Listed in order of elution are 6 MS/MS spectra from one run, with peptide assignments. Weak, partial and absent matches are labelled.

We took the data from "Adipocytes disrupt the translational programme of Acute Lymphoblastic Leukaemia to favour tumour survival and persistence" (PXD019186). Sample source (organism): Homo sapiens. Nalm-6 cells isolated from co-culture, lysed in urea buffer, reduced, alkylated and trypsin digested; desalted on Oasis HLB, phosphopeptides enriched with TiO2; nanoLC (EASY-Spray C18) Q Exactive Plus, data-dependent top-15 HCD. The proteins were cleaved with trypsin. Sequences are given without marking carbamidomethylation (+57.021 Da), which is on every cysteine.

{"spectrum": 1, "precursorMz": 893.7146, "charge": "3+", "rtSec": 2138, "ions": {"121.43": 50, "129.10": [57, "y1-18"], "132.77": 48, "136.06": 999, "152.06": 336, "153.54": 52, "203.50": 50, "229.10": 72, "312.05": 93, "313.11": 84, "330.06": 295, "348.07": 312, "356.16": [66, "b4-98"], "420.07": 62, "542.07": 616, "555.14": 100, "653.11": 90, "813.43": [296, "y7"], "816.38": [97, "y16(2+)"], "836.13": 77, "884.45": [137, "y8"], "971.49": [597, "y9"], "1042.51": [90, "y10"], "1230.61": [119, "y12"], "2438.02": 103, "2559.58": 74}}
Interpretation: AS(+79.97)NTST(+79.97)PTKGNTETSASASQTNHVK (confidence 0.20) / ASNTS(+79.97)T(+79.97)PTKGNTETSASASQTNHVK (confidence 0.15) / ASNT(+79.97)ST(+79.97)PTKGNTETSASASQTNHVK (confidence 0.10) / ASNTST(+79.97)PT(+79.97)KGNTETSASASQTNHVK (confidence 0.10) / another sequence or form (confidence 0.45)
The site of the modification is ambiguous.

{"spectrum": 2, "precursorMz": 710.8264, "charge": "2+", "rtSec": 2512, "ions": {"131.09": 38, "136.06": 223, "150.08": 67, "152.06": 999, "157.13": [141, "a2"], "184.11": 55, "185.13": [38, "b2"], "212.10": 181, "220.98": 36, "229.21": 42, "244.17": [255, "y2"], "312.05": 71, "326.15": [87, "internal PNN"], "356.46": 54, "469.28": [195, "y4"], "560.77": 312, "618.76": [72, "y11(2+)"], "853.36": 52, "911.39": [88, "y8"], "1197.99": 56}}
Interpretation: ALPNNTSSS(+79.97)PQPK (confidence 0.50) / ALPNNTS(+79.97)SSPQPK (confidence 0.15) / ALPNNTSS(+79.97)SPQPK (confidence 0.15) / ALPNNT(+79.97)SSSPQPK (confidence 0.10)
The site of the modification is ambiguous.
From protein: Cellular tumor antigen p53 (TP53, P04637); Protein's organism: Homo sapiens

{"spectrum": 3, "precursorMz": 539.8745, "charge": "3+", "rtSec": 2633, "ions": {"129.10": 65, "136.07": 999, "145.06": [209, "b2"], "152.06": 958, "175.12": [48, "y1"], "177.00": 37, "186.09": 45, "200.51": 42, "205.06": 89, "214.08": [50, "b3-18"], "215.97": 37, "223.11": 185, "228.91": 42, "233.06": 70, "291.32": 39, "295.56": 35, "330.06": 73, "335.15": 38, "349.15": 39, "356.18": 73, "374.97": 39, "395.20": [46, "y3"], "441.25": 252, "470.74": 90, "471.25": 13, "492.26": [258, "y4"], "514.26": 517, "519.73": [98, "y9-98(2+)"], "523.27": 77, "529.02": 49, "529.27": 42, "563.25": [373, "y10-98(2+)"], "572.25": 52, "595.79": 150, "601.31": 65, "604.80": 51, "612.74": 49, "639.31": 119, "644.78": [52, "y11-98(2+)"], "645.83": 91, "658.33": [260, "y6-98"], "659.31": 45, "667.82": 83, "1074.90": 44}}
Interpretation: SGSYSGRS(+79.97)PS(+79.97)PYGR (confidence 0.75) / SGS(+79.97)YSGRSPS(+79.97)PYGR (confidence 0.10)
The site of the modification is ambiguous.
From protein: Cyclin-dependent kinase 12 (CDK12, Q9NYV4); Protein's organism: Homo sapiens

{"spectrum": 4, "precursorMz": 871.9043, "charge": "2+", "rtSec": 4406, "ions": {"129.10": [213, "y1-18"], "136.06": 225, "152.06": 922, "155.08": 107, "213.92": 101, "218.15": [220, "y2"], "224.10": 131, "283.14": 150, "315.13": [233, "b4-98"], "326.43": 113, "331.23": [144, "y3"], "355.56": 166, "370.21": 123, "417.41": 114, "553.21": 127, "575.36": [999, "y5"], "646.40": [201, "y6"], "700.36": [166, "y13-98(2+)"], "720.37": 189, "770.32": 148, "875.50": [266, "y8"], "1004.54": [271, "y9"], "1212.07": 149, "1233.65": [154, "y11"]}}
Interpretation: STGS(+79.97)PTQETQAPFIAK (confidence 0.90) / S(+79.97)TGSPTQETQAPFIAK (confidence 0.05)
The site of the modification is ambiguous.
Formula: C72H116N19O29P; Matched intensity: 51%; From protein: Isoform 2 of Zinc finger protein 185 (ZNF185, O15231-2); Protein's organism: Homo sapiens; Order not shown by the fragments: S1-P5, T6-Q7, T9-Q10, P12-F13, A15-K16

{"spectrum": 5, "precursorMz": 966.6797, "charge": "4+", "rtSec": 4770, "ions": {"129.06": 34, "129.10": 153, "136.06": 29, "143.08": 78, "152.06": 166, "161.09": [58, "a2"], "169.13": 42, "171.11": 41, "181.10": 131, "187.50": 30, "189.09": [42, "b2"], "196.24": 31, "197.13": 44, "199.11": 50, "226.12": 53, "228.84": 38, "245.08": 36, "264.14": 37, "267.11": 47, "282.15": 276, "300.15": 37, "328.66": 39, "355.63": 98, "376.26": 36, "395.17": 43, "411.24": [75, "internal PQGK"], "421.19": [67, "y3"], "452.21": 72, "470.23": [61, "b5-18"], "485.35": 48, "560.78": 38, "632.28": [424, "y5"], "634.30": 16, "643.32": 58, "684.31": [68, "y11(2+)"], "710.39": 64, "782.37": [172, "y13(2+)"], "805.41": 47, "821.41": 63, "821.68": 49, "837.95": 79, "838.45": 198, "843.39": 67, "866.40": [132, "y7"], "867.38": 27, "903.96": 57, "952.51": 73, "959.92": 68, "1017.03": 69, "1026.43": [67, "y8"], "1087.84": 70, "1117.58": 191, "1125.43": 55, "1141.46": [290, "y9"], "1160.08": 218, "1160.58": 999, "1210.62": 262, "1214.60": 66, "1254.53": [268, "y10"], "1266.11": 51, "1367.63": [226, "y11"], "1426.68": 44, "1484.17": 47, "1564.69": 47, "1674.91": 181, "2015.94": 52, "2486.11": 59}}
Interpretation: STPTTPQGKPETTFLDQGCSS(+79.97)PVLIDCPHPNCNK (confidence 0.35) / STPTT(+79.97)PQGKPETTFLDQGCSSPVLIDCPHPNCNK (confidence 0.25) / STPTTPQGKPETTFLDQGCS(+79.97)SPVLIDCPHPNCNK (confidence 0.10) / STPT(+79.97)TPQGKPETTFLDQGCSSPVLIDCPHPNCNK (confidence 0.05) / another sequence or form (confidence 0.25)
The site of the modification is ambiguous.

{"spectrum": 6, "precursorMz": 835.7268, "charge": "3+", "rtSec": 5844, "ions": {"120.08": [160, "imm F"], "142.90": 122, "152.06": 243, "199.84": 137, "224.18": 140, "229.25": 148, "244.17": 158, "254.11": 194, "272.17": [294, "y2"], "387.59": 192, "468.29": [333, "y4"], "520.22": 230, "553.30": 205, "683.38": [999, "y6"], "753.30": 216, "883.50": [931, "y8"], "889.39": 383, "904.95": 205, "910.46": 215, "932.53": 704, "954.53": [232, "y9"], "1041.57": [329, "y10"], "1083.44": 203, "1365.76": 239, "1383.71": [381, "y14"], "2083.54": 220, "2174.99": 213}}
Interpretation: S(+79.97)SFSFSAGTAVPSSASASLSQPVPR (confidence 0.30) / SSFS(+79.97)FSAGTAVPSSASASLSQPVPR (confidence 0.20) / SS(+79.97)FSFSAGTAVPSSASASLSQPVPR (confidence 0.20) / SSFSFS(+79.97)AGTAVPSSASASLSQPVPR (confidence 0.15) / another sequence or form (confidence 0.15)
The site of the modification is ambiguous.
From protein: Lysine-specific demethylase RSBN1L (RSBN1L, Q6PCB5); Protein's organism: Homo sapiens